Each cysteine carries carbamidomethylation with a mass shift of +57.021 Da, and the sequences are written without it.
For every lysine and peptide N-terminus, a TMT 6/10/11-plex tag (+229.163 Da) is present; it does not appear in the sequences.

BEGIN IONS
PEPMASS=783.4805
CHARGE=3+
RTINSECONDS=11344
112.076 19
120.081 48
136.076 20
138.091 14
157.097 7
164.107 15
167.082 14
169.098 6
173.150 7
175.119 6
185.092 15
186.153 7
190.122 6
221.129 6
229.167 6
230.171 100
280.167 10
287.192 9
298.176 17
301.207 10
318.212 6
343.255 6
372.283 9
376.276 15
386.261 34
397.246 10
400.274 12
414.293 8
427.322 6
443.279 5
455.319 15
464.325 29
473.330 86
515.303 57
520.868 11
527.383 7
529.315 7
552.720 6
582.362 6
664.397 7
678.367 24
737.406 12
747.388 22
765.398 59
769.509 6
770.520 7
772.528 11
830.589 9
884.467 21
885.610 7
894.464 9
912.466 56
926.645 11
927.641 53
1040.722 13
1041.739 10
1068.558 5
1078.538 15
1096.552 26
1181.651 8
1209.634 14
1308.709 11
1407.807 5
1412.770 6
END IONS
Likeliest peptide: GIDYSFPSLVLPKPK
Assignment confidence: confident
Molecular formula: C104[13C]12H185N20[15N]3O27
Monoisotopic mass: 2347.4124 Da
Share of listed intensity explained: 75%
Measured neutral mass: 2347.420 Da
Residues the ladder does not order: P7-S8
Labelled peaks:
whole tag: 230.171
y2: 473.330
b5: 765.398
b3: 515.303
b6: 912.466
y4: 927.641
immonium F: 120.081
y4++: 464.325
b8: 1096.552
b4: 678.367
b5-H2O: 747.388
a6: 884.467
immonium Y: 136.076
int(PSL): 298.176
y2-H2O: 455.319
b8-H2O: 1078.538
int(PS): 185.092
y1: 376.276
int(PS-H2O): 167.082
b9: 1209.634
y5: 1040.722
b2: 400.274
a5: 737.406
y5++: 520.868
b10: 1308.709
int(PSLV): 397.246
int(PSL-H2O): 280.167
y3: 830.589
a2: 372.283
b1: 287.192
b6-H2O: 894.464
int(PS-CO): 157.097
a8: 1068.558

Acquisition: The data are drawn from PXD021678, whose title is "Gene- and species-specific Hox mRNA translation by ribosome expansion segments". This one is from Mus musculus. The sample: strain: C3H/10T1/2; material: cell lysate; extract: 4xS1m aptamer RNA pulldown, RNase A eluate. For digestion, trypsin was used. The mass spectrometer used was LTQ Orbitrap Elite, with HCD as the fragmentation method.